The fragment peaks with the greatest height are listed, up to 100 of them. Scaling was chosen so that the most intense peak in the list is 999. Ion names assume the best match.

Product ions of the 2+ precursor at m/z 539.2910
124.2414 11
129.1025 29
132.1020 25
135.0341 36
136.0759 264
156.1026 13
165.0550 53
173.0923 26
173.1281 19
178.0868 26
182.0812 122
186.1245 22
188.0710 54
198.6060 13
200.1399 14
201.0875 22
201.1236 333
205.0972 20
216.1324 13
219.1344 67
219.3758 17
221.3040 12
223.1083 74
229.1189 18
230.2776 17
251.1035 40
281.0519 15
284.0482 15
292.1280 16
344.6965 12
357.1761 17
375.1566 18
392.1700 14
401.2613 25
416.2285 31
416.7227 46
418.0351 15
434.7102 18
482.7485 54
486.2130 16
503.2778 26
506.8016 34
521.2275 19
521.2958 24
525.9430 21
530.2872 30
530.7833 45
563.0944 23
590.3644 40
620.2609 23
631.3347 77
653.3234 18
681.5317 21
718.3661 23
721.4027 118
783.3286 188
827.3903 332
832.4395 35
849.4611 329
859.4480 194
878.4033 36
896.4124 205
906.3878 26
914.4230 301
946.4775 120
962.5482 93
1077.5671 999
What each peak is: 132.10: y1, 219.13: y2, 590.36: y5, 721.40: y6, 849.46: y7, 962.55: y8, 229.12: b2, 357.18: b3, 859.45: b7, 946.48: b8, 832.44: y7-NH3, 416.23: y7-H2O^2, 416.72: y7-NH3^2, 201.12: a2, 530.29: precursor-H2O^2, 1077.57: precursor, 503.28: internal MRSK
Call: DIQMRSKSL, probability 99%
Chemical formula: C44H80N14O15S; Theoretical neutral mass: 1076.5648 Da; Matched intensity: 50%; Bond coverage: 6 of 8; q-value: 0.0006

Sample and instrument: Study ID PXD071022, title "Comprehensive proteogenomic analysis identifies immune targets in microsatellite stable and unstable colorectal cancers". Sample organism: Homo sapiens. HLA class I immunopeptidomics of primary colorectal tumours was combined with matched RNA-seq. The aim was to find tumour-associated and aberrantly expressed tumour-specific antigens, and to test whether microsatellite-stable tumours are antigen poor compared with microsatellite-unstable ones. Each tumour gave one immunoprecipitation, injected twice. The sample: material: primary tumor tissue (colon); clinical group: colorectal signet ring cell carcinoma; extract: HLA class I peptides (W6/32 immunoprecipitation). The experiment did not involve protease digestion of the sample. The mass spectrometer used for acquisition was Orbitrap Ascend.